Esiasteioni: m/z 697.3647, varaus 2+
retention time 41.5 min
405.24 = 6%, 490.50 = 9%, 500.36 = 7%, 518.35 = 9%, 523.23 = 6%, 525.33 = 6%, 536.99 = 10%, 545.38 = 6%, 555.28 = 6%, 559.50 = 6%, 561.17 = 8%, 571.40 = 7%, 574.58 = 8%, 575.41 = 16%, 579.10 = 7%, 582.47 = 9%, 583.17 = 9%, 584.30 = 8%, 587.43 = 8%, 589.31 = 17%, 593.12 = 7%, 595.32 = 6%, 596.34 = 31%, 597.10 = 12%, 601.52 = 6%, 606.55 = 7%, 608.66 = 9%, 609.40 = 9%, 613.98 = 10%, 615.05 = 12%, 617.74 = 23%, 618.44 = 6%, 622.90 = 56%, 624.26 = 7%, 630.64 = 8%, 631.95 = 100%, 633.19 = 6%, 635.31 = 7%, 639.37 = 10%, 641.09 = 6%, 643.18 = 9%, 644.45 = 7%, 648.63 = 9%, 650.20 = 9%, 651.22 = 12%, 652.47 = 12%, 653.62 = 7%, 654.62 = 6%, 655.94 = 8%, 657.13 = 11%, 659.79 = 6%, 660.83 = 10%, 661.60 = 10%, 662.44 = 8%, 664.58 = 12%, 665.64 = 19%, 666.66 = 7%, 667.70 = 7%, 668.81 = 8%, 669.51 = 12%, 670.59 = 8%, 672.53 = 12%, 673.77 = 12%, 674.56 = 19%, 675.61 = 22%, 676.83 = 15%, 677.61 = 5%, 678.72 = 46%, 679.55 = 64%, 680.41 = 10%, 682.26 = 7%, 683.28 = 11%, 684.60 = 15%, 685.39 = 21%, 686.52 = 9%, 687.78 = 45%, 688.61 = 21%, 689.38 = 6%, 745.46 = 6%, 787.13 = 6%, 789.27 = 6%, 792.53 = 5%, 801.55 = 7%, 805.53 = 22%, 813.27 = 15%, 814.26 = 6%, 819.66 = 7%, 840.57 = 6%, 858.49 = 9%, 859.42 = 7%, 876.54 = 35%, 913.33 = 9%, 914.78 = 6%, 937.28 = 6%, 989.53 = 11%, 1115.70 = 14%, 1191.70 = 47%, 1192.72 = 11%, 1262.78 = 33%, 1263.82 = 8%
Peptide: GFSLLATEDKEAL
Chance of being right: 99%
PTMs: none
Error: +0.9 ppm
Intensity explained: 30%
Backbone bonds with an ion: 6 of 12
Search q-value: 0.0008
Protein: Poly [ADP-ribose] polymerase 1 (PARP1, P09874)
Protein's organism: Homo sapiens
Measured neutral mass: 1392.715 Da
Peptide ends: one end was not made by the enzyme
Fragment annotation:
- b4, 405.24
- a5, 490.50
- b5-H2O, 500.36
- b5, 518.35
- b6-H2O, 571.40
- y5, 575.41
- b6, 589.31
- b11^2+, 596.34
- b12^2+, 631.95
- b7-H2O, 672.53
- b8-H2O, 801.55
- y7, 805.53
- b8, 819.66
- y8-H2O, 858.49
- y8, 876.54
- y9, 989.53
- b11, 1191.70
- b11 iso1, 1192.72
- b12, 1262.78
- b12 iso1, 1263.82

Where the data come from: Source species: Homo sapiens. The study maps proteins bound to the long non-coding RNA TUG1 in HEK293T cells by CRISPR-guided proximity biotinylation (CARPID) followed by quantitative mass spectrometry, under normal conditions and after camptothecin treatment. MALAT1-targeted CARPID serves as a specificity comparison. Sample conditions: strain: HEK293T; material: cells; treatment: bait: MALAT1-targeting guide RNA; method: CARPID proximity labelling, LC-MS/MS. Protein digestion was performed with trypsin. MS2 resolution: low (0.5 m/z tolerance).